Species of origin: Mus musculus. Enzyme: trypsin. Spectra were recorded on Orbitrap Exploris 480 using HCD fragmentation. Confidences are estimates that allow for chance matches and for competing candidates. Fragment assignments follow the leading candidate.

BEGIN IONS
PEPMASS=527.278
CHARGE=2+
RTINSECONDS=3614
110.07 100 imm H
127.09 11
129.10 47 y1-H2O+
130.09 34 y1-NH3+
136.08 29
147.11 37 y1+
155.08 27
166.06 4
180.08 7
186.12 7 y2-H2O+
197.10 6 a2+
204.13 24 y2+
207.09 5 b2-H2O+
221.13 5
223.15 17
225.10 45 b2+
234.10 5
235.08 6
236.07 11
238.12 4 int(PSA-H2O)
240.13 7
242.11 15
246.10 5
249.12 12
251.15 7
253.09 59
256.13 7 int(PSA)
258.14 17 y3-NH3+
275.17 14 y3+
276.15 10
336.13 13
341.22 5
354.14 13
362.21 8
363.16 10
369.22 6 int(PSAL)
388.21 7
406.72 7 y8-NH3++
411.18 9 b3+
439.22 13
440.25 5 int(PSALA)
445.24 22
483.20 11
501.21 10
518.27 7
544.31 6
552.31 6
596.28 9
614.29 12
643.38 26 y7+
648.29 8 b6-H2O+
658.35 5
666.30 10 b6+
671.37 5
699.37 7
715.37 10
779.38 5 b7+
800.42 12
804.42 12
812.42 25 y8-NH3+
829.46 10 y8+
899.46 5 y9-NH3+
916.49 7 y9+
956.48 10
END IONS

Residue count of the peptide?
It contains 10 residues.

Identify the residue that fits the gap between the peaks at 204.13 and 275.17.
Between the peaks lies a gap of 71.04, matching alanine (A), for which the residue mass is 71.04.

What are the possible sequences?
HSWPSALAGK - 99%

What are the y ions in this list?
y1, y2, y3, y7, y8 and y9.